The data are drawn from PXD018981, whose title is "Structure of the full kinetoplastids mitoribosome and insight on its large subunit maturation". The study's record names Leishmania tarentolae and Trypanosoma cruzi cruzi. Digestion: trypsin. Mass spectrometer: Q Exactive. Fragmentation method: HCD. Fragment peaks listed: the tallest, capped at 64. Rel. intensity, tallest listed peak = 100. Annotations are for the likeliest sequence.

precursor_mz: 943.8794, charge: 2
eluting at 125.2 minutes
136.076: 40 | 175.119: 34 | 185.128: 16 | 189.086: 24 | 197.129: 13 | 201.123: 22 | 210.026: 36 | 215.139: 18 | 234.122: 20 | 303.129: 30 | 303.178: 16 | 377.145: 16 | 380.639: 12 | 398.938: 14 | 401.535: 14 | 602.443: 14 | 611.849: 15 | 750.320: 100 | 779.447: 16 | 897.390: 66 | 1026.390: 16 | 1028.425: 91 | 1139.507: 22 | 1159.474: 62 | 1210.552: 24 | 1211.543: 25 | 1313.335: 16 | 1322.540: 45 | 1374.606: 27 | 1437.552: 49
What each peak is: 175.119 = y1, 303.178 = y3, 750.320 = y7, 897.390 = y8, 1028.425 = y9, 1159.474 = y10, 1322.540 = y11, 1437.552 = y12, 189.086 = b2, 303.129 = b3, 377.145 = internal NFD, 136.076 = imm. Y
Ranking:
#1 TSNFDYMMFGTC[Carbamidomethyl]EGAR (confidence 99%)
PTMs: carbamidomethylation on C12
Elemental formula: C79H115N21O27S3
Share of listed intensity explained: 63%